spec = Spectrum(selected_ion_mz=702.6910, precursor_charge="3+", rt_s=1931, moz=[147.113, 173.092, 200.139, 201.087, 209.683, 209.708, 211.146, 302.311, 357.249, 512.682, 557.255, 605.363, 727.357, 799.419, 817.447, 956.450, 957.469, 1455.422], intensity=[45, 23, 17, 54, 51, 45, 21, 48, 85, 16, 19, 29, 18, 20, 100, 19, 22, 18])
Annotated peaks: 147.113 y1 | 173.092 a2 | 200.139 internal AK | 201.087 b2 | 357.249 y3 | 557.255 internal PETTQ | 605.363 y5 | 727.357 b7 | 817.447 y7 | 956.450 b9
Ranked matches:
- AEAKPETTQFNAPDFTPLK at M+1 (confidence 90%)
PTMs: none
Monoisotopic mass: 2104.0477 Da
Cleavages seen: 7 of 18
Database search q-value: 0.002
Protein: NADH-cytochrome b5 reductase (G6F64_009224, A0A9P6X3L7)
Location: 80-98
Organism: Rhizopus oryzae
Stretches of unproven order: A1-E2, A3-T7, T8-Q9, F10-A12, P13-D14, F15-T16, P17-L18

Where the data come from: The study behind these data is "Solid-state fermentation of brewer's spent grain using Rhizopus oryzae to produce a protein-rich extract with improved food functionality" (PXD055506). Organisms in this study: Hordeum vulgare and Rhizopus arrhizus. Recorded for this sample: treatment: solid-state fermentation with Rhizopus oryzae; material: brewer's spent grain. The sample was digested using trypsin. The fragmentation method was HCD, and the measurements were made on Q Exactive HF.